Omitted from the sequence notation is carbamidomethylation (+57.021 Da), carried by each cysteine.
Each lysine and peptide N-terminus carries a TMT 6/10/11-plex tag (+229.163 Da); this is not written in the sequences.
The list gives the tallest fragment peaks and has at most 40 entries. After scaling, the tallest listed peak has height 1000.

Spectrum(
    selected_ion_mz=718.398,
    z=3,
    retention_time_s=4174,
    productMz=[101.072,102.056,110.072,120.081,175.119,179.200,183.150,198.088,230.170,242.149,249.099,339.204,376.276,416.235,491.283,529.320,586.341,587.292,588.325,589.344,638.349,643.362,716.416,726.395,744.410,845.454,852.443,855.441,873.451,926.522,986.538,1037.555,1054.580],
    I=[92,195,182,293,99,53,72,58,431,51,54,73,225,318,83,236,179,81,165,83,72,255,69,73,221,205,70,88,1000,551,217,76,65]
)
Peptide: ADLGGTEILQPLQHIYR
Match probability: 99%
Also possible: none in contention
Modifications: only the fixed ones; Explained intensity: 82%; Bond coverage: 11 of 16; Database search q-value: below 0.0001; Source protein: Zgc:92481 (vwa5a, Q66HV5); Residues: 359-375; Protein's organism: Danio rerio; Measured neutral mass: 2152.172 Da; Residues the ladder does not order: A1-D2, P11-Q13, H14-Y16
What each peak is: 175.119 is y1, 588.325 is y4, 926.522 is y7, 1054.580 is y8, 416.235 is b2, 529.320 is b3, 586.341 is b4, 643.362 is b5, 744.410 is b6, 873.451 is b7, 986.538 is b8, 1037.555 is y8-NH3, 726.395 is b6-H2O, 855.441 is b7-H2O, 716.416 is a6, 845.454 is a7, 242.149 is int(LQ), 339.204 is int(LQP), 589.344 is int(PLQHI), 101.072 is imm. Q, 102.056 is imm. E, 110.072 is imm. H, 230.170 is intact tag

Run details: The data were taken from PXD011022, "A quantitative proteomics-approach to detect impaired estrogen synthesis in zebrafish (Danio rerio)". In terms of species, the sample is from Danio rerio. Digestion protease: trypsin. Spectra from Q Exactive.